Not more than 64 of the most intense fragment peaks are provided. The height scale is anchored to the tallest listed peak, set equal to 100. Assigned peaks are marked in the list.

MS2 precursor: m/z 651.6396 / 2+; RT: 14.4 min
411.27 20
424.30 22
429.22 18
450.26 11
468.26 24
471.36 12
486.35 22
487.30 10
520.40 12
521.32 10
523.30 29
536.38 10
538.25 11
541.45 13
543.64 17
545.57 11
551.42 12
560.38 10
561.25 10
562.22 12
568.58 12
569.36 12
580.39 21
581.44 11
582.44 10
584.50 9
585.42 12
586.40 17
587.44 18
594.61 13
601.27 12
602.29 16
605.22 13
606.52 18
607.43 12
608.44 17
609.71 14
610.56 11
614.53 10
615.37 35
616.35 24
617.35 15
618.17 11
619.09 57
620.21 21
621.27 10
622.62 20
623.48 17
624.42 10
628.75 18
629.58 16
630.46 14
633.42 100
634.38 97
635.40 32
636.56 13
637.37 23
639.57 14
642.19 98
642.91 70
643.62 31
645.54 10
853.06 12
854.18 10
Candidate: none found
Precursor neutral mass: 1301.265 Da

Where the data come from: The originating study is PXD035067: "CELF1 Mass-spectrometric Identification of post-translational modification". The analysed material came from Homo sapiens. The proteins were cleaved with chymotrypsin. Measured on Orbitrap Fusion Lumos (CID). Low-resolution MS/MS; allow 0.5 m/z on fragment masses.